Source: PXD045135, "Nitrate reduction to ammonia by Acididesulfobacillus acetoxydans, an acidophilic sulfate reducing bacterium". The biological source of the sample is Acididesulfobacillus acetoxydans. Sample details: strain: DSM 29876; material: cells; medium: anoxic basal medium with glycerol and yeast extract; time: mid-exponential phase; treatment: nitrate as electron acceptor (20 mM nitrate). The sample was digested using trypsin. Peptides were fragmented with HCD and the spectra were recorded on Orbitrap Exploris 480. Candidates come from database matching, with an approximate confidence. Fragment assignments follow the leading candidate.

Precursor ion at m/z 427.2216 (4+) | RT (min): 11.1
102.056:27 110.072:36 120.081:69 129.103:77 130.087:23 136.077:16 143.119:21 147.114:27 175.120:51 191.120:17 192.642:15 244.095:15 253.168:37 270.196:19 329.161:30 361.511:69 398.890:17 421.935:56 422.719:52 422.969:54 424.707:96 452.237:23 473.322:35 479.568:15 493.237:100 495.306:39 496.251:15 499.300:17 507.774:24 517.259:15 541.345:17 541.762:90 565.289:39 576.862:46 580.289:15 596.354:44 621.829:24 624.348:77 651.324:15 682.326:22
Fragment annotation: 102.06: Imm-E, 110.07: Imm-H, 175.12: y1, 253.17: b2-NH3, 270.20: b2, 329.16: y7 3+, 361.51: y8 3+, 422.72: p-H2O 4+, 422.97: p-NH3 4+, 424.71: y6 2+, 479.57: y11 3+, 493.24: y7 2+, 495.31: b4, 541.76: y8 2+, 596.35: a5, 624.35: b5
Call: LRPQEPHWSERDR, very high, 99%
Modified residues: none; Theoretical neutral mass: 1704.8444 Da; Error: +7.5 ppm; Explained intensity: 56%; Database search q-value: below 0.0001; Measured neutral mass: 1704.857 Da; Order taken from the database: L1-R2, P3-Q4, W8-D12